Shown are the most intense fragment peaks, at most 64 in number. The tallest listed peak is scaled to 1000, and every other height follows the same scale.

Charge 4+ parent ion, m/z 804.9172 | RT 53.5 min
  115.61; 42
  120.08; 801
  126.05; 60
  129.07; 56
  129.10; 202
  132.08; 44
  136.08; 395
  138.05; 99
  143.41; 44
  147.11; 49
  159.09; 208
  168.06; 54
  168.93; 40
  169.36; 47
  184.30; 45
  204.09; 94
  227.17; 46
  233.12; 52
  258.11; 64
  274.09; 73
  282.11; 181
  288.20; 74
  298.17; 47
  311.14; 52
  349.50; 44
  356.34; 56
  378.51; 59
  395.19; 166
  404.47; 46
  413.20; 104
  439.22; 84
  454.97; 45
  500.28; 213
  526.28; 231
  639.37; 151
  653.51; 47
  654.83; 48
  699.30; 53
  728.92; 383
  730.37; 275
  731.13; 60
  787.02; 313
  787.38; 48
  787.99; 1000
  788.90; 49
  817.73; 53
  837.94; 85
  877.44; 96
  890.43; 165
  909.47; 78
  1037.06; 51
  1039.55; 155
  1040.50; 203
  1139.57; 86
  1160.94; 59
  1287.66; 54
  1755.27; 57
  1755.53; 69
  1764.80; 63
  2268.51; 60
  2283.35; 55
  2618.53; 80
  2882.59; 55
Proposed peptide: EH(cam)IGHVWFTKDPSIILFVYFPDDKQK
P(correct): 20%
Other candidates: EHIGH(cam)VWFTKDPSIILFVYFPDDKQK - 10%
Observed mass: 3215.640 Da
Peak identities, assuming the first:
y(1) 147.11
y(7) 877.44
y(7)(2+) 439.22
y(8) 1040.50
y(9) 1139.57
b(6) 730.37
b(15)(2+) 909.47
b(17)(2+) 1039.55
y(1)-H2O 129.10
y(4)-H2O 500.28
b(13)-H2O(2+) 787.38
internal PSI 298.17
internal DPSI 413.20
imm F 120.08
imm Y 136.08
imm W 159.09

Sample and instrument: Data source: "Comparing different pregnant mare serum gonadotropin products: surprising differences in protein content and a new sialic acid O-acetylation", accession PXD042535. Sample: Equus caballus. The sample was digested using trypsin. Spectrometer: Q Exactive.